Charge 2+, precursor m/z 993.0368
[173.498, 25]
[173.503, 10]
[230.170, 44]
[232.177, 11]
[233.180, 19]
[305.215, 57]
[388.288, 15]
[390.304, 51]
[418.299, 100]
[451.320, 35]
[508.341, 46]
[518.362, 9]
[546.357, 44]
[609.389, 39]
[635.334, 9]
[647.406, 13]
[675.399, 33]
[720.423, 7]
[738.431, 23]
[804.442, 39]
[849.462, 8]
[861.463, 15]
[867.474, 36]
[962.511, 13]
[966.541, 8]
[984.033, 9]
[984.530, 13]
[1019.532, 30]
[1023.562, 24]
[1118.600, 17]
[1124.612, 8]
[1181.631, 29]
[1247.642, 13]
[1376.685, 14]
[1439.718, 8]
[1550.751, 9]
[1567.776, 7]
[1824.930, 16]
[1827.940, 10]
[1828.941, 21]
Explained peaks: 418.299 b1, 305.215 intact tag, 390.304 a1, 508.341 y2, 546.357 b2, 609.389 y3, 804.442 b4, 867.474 y5, 451.320 y1, 675.399 b3, 1019.532 b7, 1181.631 y9, 1023.562 y7, 738.431 y4, 1118.600 b8, 861.463 b5, 1376.685 b10, 1247.642 b9, 984.530 precursor-NH3^2, 962.511 b6, 647.406 a3, 984.033 precursor-H2O^2, 1550.751 y12-NH3, 518.362 a2, 1439.718 y11, 849.462 y5-H2O, 966.541 y6, 1124.612 y8, 1567.776 y12, 720.423 y4-H2O
Top hit: [TMTpro]-IQEEGTGVEETGK[TMTpro]
Probability correct: 99%
Also possible: none in contention
Calculated mass: 1984.0610 Da
Explained intensity: 81%
Backbone bonds with an ion: 12 of 12
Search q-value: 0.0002

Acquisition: Source species: Rattus norvegicus. Experimental condition: material: whole brain. Digestion was done with trypsin. Spectra were recorded on Orbitrap Fusion using HCD fragmentation.